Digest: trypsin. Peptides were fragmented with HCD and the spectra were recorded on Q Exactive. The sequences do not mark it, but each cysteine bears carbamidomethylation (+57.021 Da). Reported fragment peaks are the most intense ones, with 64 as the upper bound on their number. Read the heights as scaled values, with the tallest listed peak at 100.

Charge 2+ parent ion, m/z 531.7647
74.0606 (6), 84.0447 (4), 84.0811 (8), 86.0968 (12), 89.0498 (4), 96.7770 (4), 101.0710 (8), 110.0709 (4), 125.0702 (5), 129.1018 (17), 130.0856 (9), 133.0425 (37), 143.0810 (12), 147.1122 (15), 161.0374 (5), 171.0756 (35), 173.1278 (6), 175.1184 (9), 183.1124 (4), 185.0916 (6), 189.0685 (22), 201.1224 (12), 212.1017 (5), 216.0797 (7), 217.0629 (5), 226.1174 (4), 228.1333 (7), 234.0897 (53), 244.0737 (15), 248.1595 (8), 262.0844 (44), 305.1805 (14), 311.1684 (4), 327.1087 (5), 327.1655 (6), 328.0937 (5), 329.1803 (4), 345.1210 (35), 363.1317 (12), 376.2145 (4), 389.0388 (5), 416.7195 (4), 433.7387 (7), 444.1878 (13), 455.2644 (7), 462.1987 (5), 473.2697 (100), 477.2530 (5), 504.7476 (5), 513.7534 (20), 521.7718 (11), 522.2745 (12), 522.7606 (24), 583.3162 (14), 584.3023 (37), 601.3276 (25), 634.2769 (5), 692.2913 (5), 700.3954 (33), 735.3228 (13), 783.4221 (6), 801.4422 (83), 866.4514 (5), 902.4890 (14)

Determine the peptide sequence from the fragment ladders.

The precursor ion at m/z 531.7647 carries charge 2+, so its neutral mass is 1061.515 Da.

y-ion ladder, read starting at the C-terminus, from H2O plus a proton (19.018):
y1 147.1122: +128.0944 = K
y2 248.1595: +101.0473 = T
y3 305.1805: +57.0210 = G
y4 376.2145: +71.0340 = A
y5 473.2697: +97.0552 = P
y6 601.3276: +128.0579 = Q
y7 700.3954: +99.0678 = V
y8 801.4422: +101.0468 = T
y9 902.4890: +101.0468 = T
Delta mass, final y ion to intact peptide (MH+): 160.03 = C(+57.02)

We read the b series from the N-terminus, starting from a proton (1.007):
b2 262.0844: +261.0771 = a gap (could be C(+57.02) + T, or M(+15.99) + N, in either order)
b3 363.1317: +101.0473 = T
b4 462.1987: +99.0670 = V

The peptide assignment is CTTVQPAGTK, for which the calculated mass is 1061.518 Da.

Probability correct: 99%
Ion assignments: 74.0606 = Imm-T | 84.0447 = Imm-Q-NH3 | 84.0811 = Imm-K-NH3 | 101.0710 = Imm-Q | 129.1018 = y1-H2O | 130.0856 = y1-NH3 | 133.0425 = a1 | 147.1122 = y1 | 173.1278 = TV-CO internal | 183.1124 = TV-H2O internal | 201.1224 = TV internal | 226.1174 = QP internal | 228.1333 = y5-H2O 2+ | 234.0897 = a2 | 244.0737 = b2-H2O | 248.1595 = y2 | 262.0844 = b2 | 305.1805 = y3 | 311.1684 = TVQ-H2O internal | 327.1655 = PAGT internal | 329.1803 = TVQ internal | 345.1210 = b3-H2O | 363.1317 = b3 | 376.2145 = y4 | 444.1878 = b4-H2O | 462.1987 = b4 | 473.2697 = y5 | 522.7606 = precursor-H2O 2+ | 583.3162 = y6-H2O | 584.3023 = y6-NH3 | 601.3276 = y6 | 700.3954 = y7 | 801.4422 = y8 | 902.4890 = y9